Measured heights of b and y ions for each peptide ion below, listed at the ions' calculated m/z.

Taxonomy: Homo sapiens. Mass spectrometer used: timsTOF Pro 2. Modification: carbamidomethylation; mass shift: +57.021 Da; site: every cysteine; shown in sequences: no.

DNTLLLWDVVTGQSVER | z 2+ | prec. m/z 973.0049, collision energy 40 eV
    331.125 : 95.1 (b3)
    444.209 : 53.7 (b4)
    557.293 : 80.5 (b5)
    618.321 : 41.5 (y5)
    670.377 : 59.8 (b6)
    675.342 : 36.6 (y6)
    776.390 : 87.8 (y7)
    856.456 : 31.7 (b7)
    875.458 : 78.0 (y8)
    974.527 : 100.0 (y9)
    1070.552 : 24.4 (b9)
    1089.553 : 54.9 (y10)

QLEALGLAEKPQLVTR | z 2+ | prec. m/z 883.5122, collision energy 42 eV
    242.150 : 38.6 (b2)
    371.193 : 13.6 (b3)
    375.235 : 17.3 (y3)
    442.230 : 22.3 (b4)
    555.314 : 23.2 (b5)
    612.335 : 21.4 (b6)
    616.378 : 18.6 (y5)
    713.430 : 100.0 (y6)
    725.419 : 11.4 (b7)
    796.456 : 19.1 (b8)
    841.525 : 29.1 (y7)
    925.499 : 29.5 (b9)
    970.568 : 37.7 (y8)
    1041.605 : 12.7 (y9)
    1053.594 : 15.0 (b10)
    1154.689 : 11.8 (y10)
    1211.711 : 28.6 (y11)
    1324.795 : 18.6 (y12)
    1490.858 : 25.5 (b14)
    1524.874 : 4.5 (y14)

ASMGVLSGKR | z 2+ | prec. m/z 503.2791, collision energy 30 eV
    347.138 : 24.6 (b4)
    360.235 : 7.5 (y3)
    446.207 : 30.6 (b5)
    447.267 : 80.6 (y4)
    560.352 : 95.5 (y5)
    659.420 : 41.8 (y6)
    716.441 : 100.0 (y7)
    831.439 : 44.8 (b9)
    847.482 : 53.7 (y8)
    934.514 : 43.3 (y9)

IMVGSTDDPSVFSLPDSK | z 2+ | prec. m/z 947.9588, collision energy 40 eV
    234.145 : 52.1 (y2)
    245.132 : 25.1 (b2)
    344.200 : 17.0 (b3)
    401.222 : 36.8 (b4)
    446.225 : 100.0 (y4)
    488.254 : 24.6 (b5)
    559.309 : 7.0 (y5)
    589.301 : 25.1 (b6)
    646.341 : 19.9 (y6)
    704.328 : 12.3 (b7)
    793.409 : 26.3 (y7)
    819.355 : 50.3 (b8)
    892.477 : 17.5 (y8)
    979.509 : 14.0 (y9)
    1076.562 : 24.6 (y10)
    1102.509 : 40.9 (b11)
    1191.589 : 25.7 (y11)
    1249.577 : 46.2 (b12)
    1336.609 : 22.2 (b13)
    1449.693 : 13.5 (b14)
    1551.717 : 7.6 (y15)

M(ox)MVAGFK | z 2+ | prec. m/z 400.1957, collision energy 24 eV
    279.083 : 38.6 (b2)
    294.181 : 23.9 (y2)
    351.203 : 100.0 (y3)
    378.152 : 75.6 (b3)
    422.240 : 96.0 (y4)
    449.189 : 13.1 (b4)
    506.210 : 43.8 (b5)
    521.308 : 96.6 (y5)
    652.349 : 72.2 (y6)
    653.279 : 14.2 (b6)

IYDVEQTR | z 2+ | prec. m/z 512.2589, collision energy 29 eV
    277.155 : 9.7 (b2)
    392.182 : 9.3 (b3)
    404.225 : 5.7 (y3)
    533.268 : 28.0 (y4)
    632.336 : 45.5 (y5)
    747.363 : 100.0 (y6)
    748.351 : 4.6 (b6)
    910.427 : 50.1 (y7)

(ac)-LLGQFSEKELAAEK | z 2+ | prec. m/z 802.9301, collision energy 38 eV
    276.155 : 39.2 (y2)
    347.193 : 47.6 (y3)
    418.230 : 90.2 (y4)
    531.314 : 32.9 (y5)
    660.356 : 100.0 (y6)
    917.494 : 26.6 (y8)
    945.504 : 17.5 (b8)
    1074.547 : 8.4 (b9)
    1187.631 : 25.9 (b10)
    1258.668 : 37.1 (b11)

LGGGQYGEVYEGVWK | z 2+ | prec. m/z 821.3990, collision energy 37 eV
    228.134 : 38.8 (b3)
    333.192 : 85.9 (y2)
    413.214 : 42.1 (b5)
    489.282 : 100.0 (y4)
    576.278 : 43.8 (b6)
    618.325 : 73.5 (y5)
    762.342 : 17.4 (b8)
    781.388 : 83.4 (y6)
    861.410 : 8.3 (b9)
    880.456 : 8.3 (y7)
    1024.473 : 18.2 (b10)
    1066.520 : 58.7 (y9)
    1153.516 : 28.9 (b11)
    1229.584 : 37.2 (y10)
    1309.606 : 21.5 (b13)
    1357.642 : 28.1 (y11)

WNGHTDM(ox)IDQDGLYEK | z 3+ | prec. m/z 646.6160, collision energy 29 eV
    426.709 : 33.0 (y7^2+)
    439.219 : 43.9 (y3)
    484.222 : 64.8 (y8^2+)
    543.719 : 78.0 (b9^2+)
    609.324 : 40.6 (y5)
    665.262 : 71.4 (b11^2+)
    711.284 : 24.2 (b6)
    724.351 : 100.0 (y6)
    819.359 : 86.8 (y14^2+)
    852.410 : 47.2 (y7)
    858.320 : 28.6 (b7)
    967.437 : 64.8 (y8)
    971.404 : 27.5 (b8)
    1086.431 : 50.5 (b9)

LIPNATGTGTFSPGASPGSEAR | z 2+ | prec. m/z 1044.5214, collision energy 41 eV
    246.156 : 81.1 (y2)
    610.356 : 46.6 (b6)
    616.305 : 51.7 (y6)
    703.337 : 100.0 (y7)
    768.425 : 61.2 (b8)
    926.494 : 44.0 (b10)
    928.448 : 27.6 (y10)
    1015.480 : 37.1 (y11)
    1073.563 : 31.9 (b11)
    1160.595 : 90.5 (b12)
    1257.647 : 33.6 (b13)
    1263.596 : 8.6 (y13)
    1320.618 : 33.6 (y14)
    1385.706 : 20.7 (b15)
    1478.687 : 36.2 (y16)

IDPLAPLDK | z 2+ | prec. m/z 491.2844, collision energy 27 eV
    229.118 : 7.3 (b2)
    262.140 : 12.6 (y2)
    326.171 : 13.9 (b3)
    375.224 : 5.3 (y3)
    472.277 : 48.9 (y4)
    510.292 : 5.1 (b5)
    543.314 : 49.0 (y5)
    607.345 : 8.5 (b6)
    656.398 : 33.9 (y6)
    753.451 : 100.0 (y7)
    835.456 : 3.0 (b8)
    868.477 : 17.0 (y8)

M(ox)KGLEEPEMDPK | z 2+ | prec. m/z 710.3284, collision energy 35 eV
    244.166 : 100.0 (y2)
    276.138 : 84.1 (b2)
    333.159 : 68.2 (b3)
    359.193 : 29.5 (y3)
    446.243 : 60.2 (b4)
    575.286 : 31.8 (b5)
    619.276 : 63.6 (y5)
    704.328 : 27.3 (b6)
    716.328 : 47.7 (y6)
    845.371 : 79.5 (y7)
    930.424 : 11.4 (b8)
    974.414 : 68.2 (y8)
    1087.498 : 47.7 (y9)
    1144.519 : 23.9 (y10)
    1176.491 : 63.6 (b10)
    1272.614 : 89.8 (y11)

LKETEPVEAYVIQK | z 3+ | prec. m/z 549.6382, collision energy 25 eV
    242.186 : 15.5 (b2)
    244.166 : 27.8 (y4^2+)
    275.171 : 21.0 (y2)
    301.163 : 19.6 (b5^2+)
    325.697 : 14.1 (y5^2+)
    349.690 : 58.5 (b6^2+)
    361.216 : 24.5 (y6^2+)
    371.229 : 9.7 (b3)
    388.255 : 21.6 (y3)
    399.224 : 17.4 (b7^2+)
    425.737 : 53.2 (y7^2+)
    463.745 : 34.0 (b8^2+)
    472.277 : 25.8 (b4)
    487.324 : 59.8 (y4)
    499.264 : 18.3 (b9^2+)
    523.798 : 40.0 (y9^2+)
    580.795 : 9.7 (b10^2+)
    601.319 : 53.2 (b5)
    630.330 : 13.9 (b11^2+)
    650.387 : 61.8 (y5)
    686.872 : 11.9 (b12^2+)
    698.372 : 46.1 (b6)
    721.424 : 76.6 (y6)
    750.901 : 19.9 (b13^2+)
    767.412 : 7.5 (y13^2+)
    797.440 : 49.2 (b7)
    850.467 : 100.0 (y7)
    926.483 : 37.7 (b8)
    949.535 : 17.0 (y8)
    997.520 : 16.8 (b9)
    1046.588 : 10.4 (y9)
    1160.583 : 8.4 (b10)
    1259.652 : 9.1 (b11)